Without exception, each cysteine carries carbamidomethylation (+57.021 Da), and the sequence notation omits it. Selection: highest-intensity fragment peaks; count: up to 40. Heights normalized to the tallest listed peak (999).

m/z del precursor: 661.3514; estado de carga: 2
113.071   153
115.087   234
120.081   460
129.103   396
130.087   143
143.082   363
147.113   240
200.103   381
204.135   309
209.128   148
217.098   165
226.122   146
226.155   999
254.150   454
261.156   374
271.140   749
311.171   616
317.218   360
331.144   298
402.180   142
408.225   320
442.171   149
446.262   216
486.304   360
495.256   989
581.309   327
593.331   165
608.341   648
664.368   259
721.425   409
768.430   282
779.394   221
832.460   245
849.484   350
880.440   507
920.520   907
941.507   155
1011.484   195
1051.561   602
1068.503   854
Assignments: 147.113 [y1], 261.156 [y2], 408.225 [y3], 495.256 [y4], 608.341 [y5], 721.425 [y6], 849.484 [y7], 920.520 [y8], 1051.561 [y9], 143.082 [b2], 271.140 [b3], 402.180 [b4], 129.103 [y1-H2O], 130.087 [y1-NH3], 832.460 [y7-NH3], 581.309 [y10-H2O^2+], 115.087 [a2], 200.103 [int. AQ], 331.144 [int. AQM], 120.081 [F immonium]
Possible peptides: {"AAQMAQILSFNK": "99%"}
Formula: C58H96N16O17S; Theoretical neutral mass: 1320.6860 Da; Mass error: +1.7 ppm; Matched intensity: 56%; Bond coverage: 10 of 11; Source protein: Serpin B6 (SERPINB6, P35237); Species: Homo sapiens; Neutral mass: 1320.688 Da

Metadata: Taxon: Homo sapiens. Ion dissociation was performed by HCD.